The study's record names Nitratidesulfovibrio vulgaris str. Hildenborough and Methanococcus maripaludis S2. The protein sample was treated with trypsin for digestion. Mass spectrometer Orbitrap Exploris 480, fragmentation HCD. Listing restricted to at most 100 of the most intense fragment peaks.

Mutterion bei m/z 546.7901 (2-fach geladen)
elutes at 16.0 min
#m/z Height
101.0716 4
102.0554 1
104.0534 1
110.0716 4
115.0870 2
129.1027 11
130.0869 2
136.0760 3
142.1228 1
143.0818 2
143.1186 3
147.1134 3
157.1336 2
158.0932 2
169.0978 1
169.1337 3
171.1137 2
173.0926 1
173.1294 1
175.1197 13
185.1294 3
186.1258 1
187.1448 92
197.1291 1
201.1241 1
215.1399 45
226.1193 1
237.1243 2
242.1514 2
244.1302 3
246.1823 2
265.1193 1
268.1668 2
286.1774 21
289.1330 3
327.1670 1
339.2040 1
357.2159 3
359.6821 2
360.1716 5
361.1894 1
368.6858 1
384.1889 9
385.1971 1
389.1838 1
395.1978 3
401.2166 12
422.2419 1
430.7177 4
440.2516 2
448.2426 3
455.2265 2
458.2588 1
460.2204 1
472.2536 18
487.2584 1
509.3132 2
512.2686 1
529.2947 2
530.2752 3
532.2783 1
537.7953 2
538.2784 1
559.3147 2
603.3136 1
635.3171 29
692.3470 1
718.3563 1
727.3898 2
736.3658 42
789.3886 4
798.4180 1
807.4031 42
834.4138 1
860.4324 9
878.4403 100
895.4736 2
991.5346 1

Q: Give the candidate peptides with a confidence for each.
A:
1. TLAATYAPER | firm, 99%

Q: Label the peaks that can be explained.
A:
m/z 102.0554: immonium E
m/z 115.0870: internal AA-CO
m/z 136.0760: immonium Y
m/z 143.0818: internal AA
m/z 157.1336: internal LA-CO
m/z 158.0932: y1-NH3
m/z 169.0978: internal AP
m/z 173.0926: internal AT
m/z 175.1197: y1
m/z 185.1294: internal LA
m/z 187.1448: a2
m/z 197.1291: b2-H2O
m/z 215.1399: b2
m/z 226.1193: internal AAT-H2O
m/z 237.1243: internal TY-CO
m/z 244.1302: internal AAT
m/z 265.1193: internal TY
m/z 268.1668: b3-H2O
m/z 286.1774: b3
m/z 339.2040: b4-H2O
m/z 357.2159: b4
m/z 359.6821: y6-H2O++
m/z 360.1716: y6-NH3++
m/z 368.6858: y6++
m/z 384.1889: y3-NH3
m/z 395.1978: y7-H2O++
m/z 401.2166: y3
m/z 430.7177: y8-H2O++
m/z 440.2516: b5-H2O
m/z 455.2265: y4-NH3
m/z 458.2588: b5
m/z 472.2536: y4
m/z 487.2584: y9-H2O++
m/z 538.2784: prec-NH3++
m/z 603.3136: b6-H2O
m/z 635.3171: y5
m/z 718.3563: y6-H2O
m/z 736.3658: y6
m/z 789.3886: y7-H2O
m/z 807.4031: y7
m/z 860.4324: y8-H2O
m/z 878.4403: y8